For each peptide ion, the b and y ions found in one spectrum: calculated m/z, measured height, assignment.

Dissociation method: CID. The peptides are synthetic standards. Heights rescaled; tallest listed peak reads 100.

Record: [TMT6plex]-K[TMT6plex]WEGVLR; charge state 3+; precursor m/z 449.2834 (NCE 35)
175.119 / 21 = y1; 288.203 / 1 = y2
294.218 / 15 = b1++; 387.271 / 10 = y3
444.293 / 14 = y4; 451.779 / 5 = b3++
480.289 / 41 = b4++; 529.824 / 78 = b5++
573.336 / 9 = y5; 586.366 / 100 = b6++
587.428 / 18 = b1; 759.415 / 12 = y6
959.571 / 1 = b4; 1058.640 / 1 = b5

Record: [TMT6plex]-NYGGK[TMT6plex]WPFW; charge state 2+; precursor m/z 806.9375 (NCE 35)
344.213 / 12 = b1; 352.166 / 3 = y2
449.218 / 6 = y3; 489.792 / 26 = b5++
507.276 / 9 = b2; 564.298 / 5 = b3
582.832 / 39 = b6++; 621.319 / 4 = b4
631.358 / 10 = b7++; 635.298 / 7 = y4
704.893 / 100 = b8++; 978.577 / 15 = b5
992.556 / 4 = y5; 1049.577 / 5 = y6
1106.599 / 16 = y7; 1164.657 / 21 = b6
1269.662 / 10 = y8

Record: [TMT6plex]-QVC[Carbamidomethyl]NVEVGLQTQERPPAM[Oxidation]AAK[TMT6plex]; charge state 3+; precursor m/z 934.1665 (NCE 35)
358.229 / 50 = b1; 543.818 / 50 = y8++
830.439 / 50 = b5; 871.975 / 50 = y14++
959.482 / 100 = b6; 986.030 / 50 = y16++
1058.550 / 100 = b7; 1172.601 / 100 = y19++
1222.135 / 100 = y20++

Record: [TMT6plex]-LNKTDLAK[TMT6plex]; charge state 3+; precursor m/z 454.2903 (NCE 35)
188.642 / 1 = y1++; 280.702 / 3 = y3++
293.200 / 3 = b3++; 338.216 / 1 = y4++
343.254 / 22 = b1; 376.276 / 57 = y1
388.739 / 3 = y5++; 401.237 / 89 = b5++
447.313 / 100 = y2; 457.297 / 5 = b2
493.298 / 6 = b7++; 509.808 / 1 = y7++
560.397 / 56 = y3; 585.392 / 45 = b3
675.424 / 29 = y4; 686.440 / 4 = b4
776.472 / 5 = y5; 801.467 / 3 = b5

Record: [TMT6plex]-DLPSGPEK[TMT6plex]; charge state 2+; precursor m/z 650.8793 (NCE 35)
345.197 / 65 = b1; 376.276 / 17 = y1
422.242 / 3 = y6++; 458.281 / 53 = b2
478.784 / 3 = y7++; 555.334 / 4 = b3
602.371 / 13 = y3; 659.393 / 15 = y4
699.387 / 7 = b5; 746.425 / 10 = y5
843.477 / 100 = y6; 925.483 / 10 = b7
956.561 / 20 = y7

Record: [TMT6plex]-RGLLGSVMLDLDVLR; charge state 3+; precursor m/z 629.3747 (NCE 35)
222.150 / 1 = b2++; 278.692 / 1 = b3++
288.203 / 3 = y2; 335.234 / 3 = b4++
363.745 / 5 = b5++; 386.271 / 2 = b1
387.271 / 58 = y3; 407.261 / 34 = b6++
443.293 / 42 = b2; 456.795 / 53 = b7++
487.771 / 2 = y8++; 502.298 / 19 = y4
522.315 / 100 = b8++; 556.377 / 4 = b3
578.857 / 35 = b9++; 609.332 / 3 = y11++
615.382 / 72 = y5; 636.371 / 44 = b10++
669.461 / 4 = b4; 692.913 / 10 = b11++
726.482 / 3 = b5; 730.409 / 69 = y6
750.426 / 87 = b12++; 750.926 / 100 = y14++
799.961 / 30 = b13++; 813.514 / 12 = b6
843.493 / 52 = y7; 856.503 / 16 = b14++
912.583 / 20 = b7; 974.534 / 35 = y8
1043.623 / 13 = b8; 1073.602 / 3 = y9
1156.707 / 1 = b9; 1160.634 / 1 = y10
1217.656 / 2 = y11; 1271.734 / 1 = b10

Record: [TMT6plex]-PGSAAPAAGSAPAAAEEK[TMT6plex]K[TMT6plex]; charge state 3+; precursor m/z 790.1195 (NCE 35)
367.270 / 14 = y2++; 376.276 / 7 = y1
384.244 / 1 = b2; 431.792 / 13 = y3++
496.313 / 7 = y4++; 531.832 / 11 = y5++
542.314 / 18 = b4; 567.350 / 16 = y6++
602.869 / 7 = y7++; 613.351 / 47 = b5
651.395 / 94 = y8++; 686.914 / 25 = y9++
710.403 / 6 = b6; 730.430 / 18 = y10++
733.534 / 22 = y2; 758.940 / 61 = y11++
794.459 / 8 = y12++; 829.978 / 6 = y13++
852.478 / 12 = b8; 862.576 / 12 = y3
878.504 / 100 = y14++; 909.499 / 7 = b9
914.022 / 13 = y15++; 949.541 / 6 = y16++
991.619 / 14 = y4; 993.057 / 7 = y17++
996.531 / 19 = b10; 1021.568 / 2 = y18++
1062.656 / 22 = y5; 1067.568 / 29 = b11
1133.693 / 11 = y6; 1204.730 / 5 = y7
1235.658 / 2 = b13; 1301.783 / 33 = y8
1306.695 / 2 = b14; 1372.820 / 2 = y9
1459.852 / 1 = y10; 1506.775 / 2 = b16
1516.874 / 4 = y11; 1635.818 / 1 = b17
1756.000 / 1 = y14

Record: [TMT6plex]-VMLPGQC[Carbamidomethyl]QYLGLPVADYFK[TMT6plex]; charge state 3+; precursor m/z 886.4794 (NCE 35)
329.239 / 1 = b1; 376.276 / 12 = y1
460.279 / 9 = b2; 523.344 / 13 = y2
534.800 / 35 = y7++; 573.363 / 34 = b3
591.342 / 6 = y8++; 619.853 / 3 = y9++
676.395 / 4 = y10++; 686.407 / 7 = y3
727.437 / 1 = b5; 757.926 / 2 = y11++
801.434 / 13 = y4; 855.496 / 17 = b6
872.472 / 13 = y5; 971.540 / 3 = y6
1015.527 / 4 = b7; 1043.037 / 5 = y16++
1068.593 / 100 = y7; 1099.579 / 1 = y17++
1143.585 / 5 = b8; 1181.677 / 4 = y8
1238.698 / 9 = y9; 1306.649 / 3 = b9
1351.782 / 1 = y10; 1419.733 / 4 = b10
1476.754 / 2 = b11; 1589.838 / 14 = b12